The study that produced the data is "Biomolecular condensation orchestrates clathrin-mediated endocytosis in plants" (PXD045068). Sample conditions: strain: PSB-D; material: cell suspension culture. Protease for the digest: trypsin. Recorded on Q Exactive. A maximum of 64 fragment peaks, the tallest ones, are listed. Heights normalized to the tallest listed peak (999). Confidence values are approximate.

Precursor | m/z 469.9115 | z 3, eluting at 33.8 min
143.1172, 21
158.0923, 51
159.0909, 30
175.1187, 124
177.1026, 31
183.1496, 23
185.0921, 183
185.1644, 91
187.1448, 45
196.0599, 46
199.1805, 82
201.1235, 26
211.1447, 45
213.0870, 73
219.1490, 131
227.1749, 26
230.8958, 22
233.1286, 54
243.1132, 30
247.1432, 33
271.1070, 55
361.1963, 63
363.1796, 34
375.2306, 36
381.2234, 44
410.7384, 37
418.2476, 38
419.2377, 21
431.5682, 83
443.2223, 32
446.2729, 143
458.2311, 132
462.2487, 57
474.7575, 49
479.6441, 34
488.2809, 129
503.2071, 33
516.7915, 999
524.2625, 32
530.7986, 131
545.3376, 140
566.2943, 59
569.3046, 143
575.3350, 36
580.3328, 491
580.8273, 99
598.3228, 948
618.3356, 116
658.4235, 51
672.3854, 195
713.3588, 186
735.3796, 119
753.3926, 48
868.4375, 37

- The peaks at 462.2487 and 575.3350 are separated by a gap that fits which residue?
  The match is leucine or isoleucine (L/I): gap 113.0863, residue mass 113.0841.

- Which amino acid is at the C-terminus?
  Arginine (R).

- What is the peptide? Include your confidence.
  DPYGFRPLVMGR
How sure: 99%
Other candidates: none found

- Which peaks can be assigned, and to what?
  175.1187	y1+
363.1796	y3+
462.2487	y4+
575.3350	y5+
672.3854	y6+
488.2809	y8++
516.7915	y9++
598.3228	y10++
431.5682	y11+++
213.0870	b2+
158.0923	y1-NH3+
185.0921	a2+
183.1496	int(PL-CO)
211.1447	int(PL)
361.1963	int(GFR)
524.2625	int(YGFR)